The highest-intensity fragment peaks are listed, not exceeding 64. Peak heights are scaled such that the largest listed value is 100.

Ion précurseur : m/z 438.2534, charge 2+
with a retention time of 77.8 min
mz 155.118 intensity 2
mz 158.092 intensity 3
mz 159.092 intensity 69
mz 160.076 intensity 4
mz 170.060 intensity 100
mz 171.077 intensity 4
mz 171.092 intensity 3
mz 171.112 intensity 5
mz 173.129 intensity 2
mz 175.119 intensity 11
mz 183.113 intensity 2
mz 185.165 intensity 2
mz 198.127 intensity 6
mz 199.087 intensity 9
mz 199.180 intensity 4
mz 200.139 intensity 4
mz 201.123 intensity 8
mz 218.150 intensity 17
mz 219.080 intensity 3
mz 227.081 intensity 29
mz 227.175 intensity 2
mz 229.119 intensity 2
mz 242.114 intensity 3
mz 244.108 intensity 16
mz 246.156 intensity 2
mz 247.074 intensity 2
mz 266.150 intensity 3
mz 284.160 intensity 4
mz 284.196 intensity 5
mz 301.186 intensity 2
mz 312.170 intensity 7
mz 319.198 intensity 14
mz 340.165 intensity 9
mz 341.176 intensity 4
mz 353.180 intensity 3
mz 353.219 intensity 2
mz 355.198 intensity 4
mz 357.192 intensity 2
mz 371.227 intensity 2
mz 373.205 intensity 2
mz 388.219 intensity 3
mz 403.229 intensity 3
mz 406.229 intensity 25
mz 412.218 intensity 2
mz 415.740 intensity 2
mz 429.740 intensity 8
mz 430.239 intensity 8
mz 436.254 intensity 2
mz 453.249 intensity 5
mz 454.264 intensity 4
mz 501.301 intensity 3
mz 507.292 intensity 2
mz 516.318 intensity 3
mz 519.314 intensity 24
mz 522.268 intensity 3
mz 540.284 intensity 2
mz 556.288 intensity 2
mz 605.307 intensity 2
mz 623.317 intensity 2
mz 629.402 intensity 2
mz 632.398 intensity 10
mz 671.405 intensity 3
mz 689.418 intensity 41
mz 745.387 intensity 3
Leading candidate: WGILSTAK (0.99)
Precursor mass error: +1.1 ppm
Intensity explained: 51%
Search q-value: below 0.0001
Source protein: Oxidoreductase, Gfo/Idh/MocA family (SPO0865, Q5LV37)
Residues: 10-17
Species: Ruegeria pomeroyi
Precursor neutral mass: 874.492 Da
Order not fixed by the main ion series: A7-K8
Assigned peaks: 159.092 is immonium W, 171.112 is internal GI, 199.180 is internal IL-CO, 200.139 is y2-H2O, 201.123 is y2-NH3, 218.150 is y2, 227.175 is internal IL, 244.108 is b2, 284.196 is internal GIL, 301.186 is y3-H2O, 319.198 is y3, 357.192 is b3, 371.227 is internal GILS, 373.205 is internal LSTA, 388.219 is y4-H2O, 406.229 is y4, 429.740 is prec-NH3²⁺, 430.239 is prec-NH3²⁺+i, 501.301 is y5-H2O, 519.314 is y5, 632.398 is y6, 671.405 is y7-H2O, 689.418 is y7

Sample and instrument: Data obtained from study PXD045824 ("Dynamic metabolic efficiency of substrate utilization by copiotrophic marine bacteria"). The study covers Alteromonas macleodii and Ruegeria pomeroyi DSS-3. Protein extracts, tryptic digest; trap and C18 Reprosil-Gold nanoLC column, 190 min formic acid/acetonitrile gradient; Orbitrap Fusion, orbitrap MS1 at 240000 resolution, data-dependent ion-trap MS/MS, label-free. The sample: strain: DSS-3; material: cells; medium: glucose + acetate. Digestion: trypsin. Acquisition was done on Orbitrap Fusion.